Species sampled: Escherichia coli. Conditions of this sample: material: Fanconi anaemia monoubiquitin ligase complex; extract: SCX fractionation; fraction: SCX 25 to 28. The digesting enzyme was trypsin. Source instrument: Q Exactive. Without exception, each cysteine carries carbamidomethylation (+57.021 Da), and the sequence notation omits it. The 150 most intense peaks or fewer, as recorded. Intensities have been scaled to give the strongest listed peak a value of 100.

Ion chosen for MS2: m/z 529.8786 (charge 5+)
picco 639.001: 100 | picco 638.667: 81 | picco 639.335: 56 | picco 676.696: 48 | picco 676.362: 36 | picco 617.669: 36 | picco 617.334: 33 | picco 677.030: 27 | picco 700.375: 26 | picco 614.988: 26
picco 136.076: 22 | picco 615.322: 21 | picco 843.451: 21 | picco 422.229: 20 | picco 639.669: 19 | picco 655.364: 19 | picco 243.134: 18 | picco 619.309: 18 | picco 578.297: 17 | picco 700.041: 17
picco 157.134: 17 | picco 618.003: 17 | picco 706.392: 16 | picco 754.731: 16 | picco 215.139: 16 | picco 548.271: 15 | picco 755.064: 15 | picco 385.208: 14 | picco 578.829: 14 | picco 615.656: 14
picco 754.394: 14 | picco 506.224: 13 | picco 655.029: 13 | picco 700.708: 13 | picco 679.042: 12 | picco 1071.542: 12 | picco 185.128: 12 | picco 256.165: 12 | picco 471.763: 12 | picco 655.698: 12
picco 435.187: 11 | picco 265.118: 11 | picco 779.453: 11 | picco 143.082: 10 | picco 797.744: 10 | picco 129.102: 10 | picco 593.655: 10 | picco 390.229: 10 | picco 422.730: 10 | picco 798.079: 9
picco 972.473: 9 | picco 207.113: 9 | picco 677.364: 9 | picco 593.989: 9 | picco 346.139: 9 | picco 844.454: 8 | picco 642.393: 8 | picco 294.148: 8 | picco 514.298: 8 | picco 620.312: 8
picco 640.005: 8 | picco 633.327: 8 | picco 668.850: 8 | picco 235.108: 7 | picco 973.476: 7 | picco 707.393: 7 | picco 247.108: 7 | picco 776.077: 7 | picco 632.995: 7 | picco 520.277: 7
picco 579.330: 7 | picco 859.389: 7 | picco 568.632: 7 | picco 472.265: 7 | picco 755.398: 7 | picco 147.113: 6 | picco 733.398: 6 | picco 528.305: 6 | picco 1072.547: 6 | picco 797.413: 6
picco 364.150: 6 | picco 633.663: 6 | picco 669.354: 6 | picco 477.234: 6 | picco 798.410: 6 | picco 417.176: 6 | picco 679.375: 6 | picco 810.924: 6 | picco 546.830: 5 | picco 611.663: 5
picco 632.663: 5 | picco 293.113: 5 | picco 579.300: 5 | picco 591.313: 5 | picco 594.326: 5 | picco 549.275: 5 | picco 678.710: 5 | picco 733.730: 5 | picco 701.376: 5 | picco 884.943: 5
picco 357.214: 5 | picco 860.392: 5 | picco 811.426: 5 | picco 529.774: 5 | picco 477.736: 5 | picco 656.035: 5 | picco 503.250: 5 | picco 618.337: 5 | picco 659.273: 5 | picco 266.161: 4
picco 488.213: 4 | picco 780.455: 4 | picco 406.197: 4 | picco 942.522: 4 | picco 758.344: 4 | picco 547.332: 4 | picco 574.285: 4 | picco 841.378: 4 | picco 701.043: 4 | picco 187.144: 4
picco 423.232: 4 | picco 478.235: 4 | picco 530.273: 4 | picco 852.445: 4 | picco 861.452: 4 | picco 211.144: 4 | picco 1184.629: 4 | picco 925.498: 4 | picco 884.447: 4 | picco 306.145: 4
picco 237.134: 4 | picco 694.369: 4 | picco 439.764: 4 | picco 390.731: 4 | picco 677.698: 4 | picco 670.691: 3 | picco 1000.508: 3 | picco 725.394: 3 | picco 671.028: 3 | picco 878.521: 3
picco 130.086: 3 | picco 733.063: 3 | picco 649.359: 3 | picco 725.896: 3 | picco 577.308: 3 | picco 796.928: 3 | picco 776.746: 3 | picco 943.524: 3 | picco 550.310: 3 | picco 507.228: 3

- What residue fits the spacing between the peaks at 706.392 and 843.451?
  Gap: 137.059 | Match: histidine (H) | Residue mass: 137.059

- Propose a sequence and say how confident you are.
  AAIEYAIANDRDSVTLVHKGNIM(+15.99)K
Est. probability: 0.99
Other candidates: none close

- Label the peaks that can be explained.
  y17+++ isotope 639.001, y17+++ 638.667, y17+++ 2nd isotope 639.335, y18+++ isotope 676.696, y18+++ 676.362, y18+++ 2nd isotope 677.030, y19+++ isotope 700.375, y16+++ 614.988, imm. Y 136.076, y16+++ isotope 615.322, y7 843.451, y7++ 422.229, y17+++ 3rd isotope 639.669, int(IE) 243.134, b6 619.309, y5 578.297, y19+++ 700.041, int(AI-CO) 157.134, y6 706.392, y20+++ isotope 754.731, int(TL) 215.139, b5 548.271, y20+++ 2nd isotope 755.064, b4 385.208, y10++ 578.829, y16+++ 2nd isotope 615.656, y20+++ 754.394, y19+++ 2nd isotope 700.708, int(AI) 185.128, b3 256.165, y8++ 471.763, int(EY-CO) 265.118, y7-CH4SO 779.453, b2 143.082, y21+++ isotope 797.744, y1-H2O 129.102, y7-CH4SO++ 390.229, y7++ isotope 422.730, y21+++ 2nd isotope 798.079, int(YA-CO) 207.113, y18+++ 3rd isotope 677.364, int(EYA-H2O) 346.139, y7 isotope 844.454, y6-CH4SO 642.393, y2 294.148, y5-CH4SO 514.298, b6 isotope 620.312, int(YA) 235.108, y6 isotope 707.393, a5 520.277, y10++ isotope 579.330, y8++ isotope 472.265, y20+++ 3rd isotope 755.398, y1 147.113, y21+++ 797.413, int(EYA) 364.150, int(AIEY) 477.234, y21+++ 3rd isotope 798.410, y10-CH4SO++ 546.830, int(EY) 293.113, y5 isotope 579.300, a6 591.313, b5 isotope 549.275, a4 357.214, int(HK) 266.161, y7-CH4SO isotope 780.455, int(IEY) 406.197, y8 942.522, y10-CH4SO++ isotope 547.332, y19+++ 3rd isotope 701.043, int(TL-CO) 187.144, y7++ 2nd isotope 423.232, y8-NH3 925.498, int(VH) 237.134, y8-CH4SO++ 439.764, y7-CH4SO++ isotope 390.731, y8-CH4SO 878.521, y1-NH3 130.086, y8 isotope 943.524

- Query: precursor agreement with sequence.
  Error -2.9 ppm vs. calculated m/z 529.8801.

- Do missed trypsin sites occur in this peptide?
  The sequence shows 2: after R11 and K19.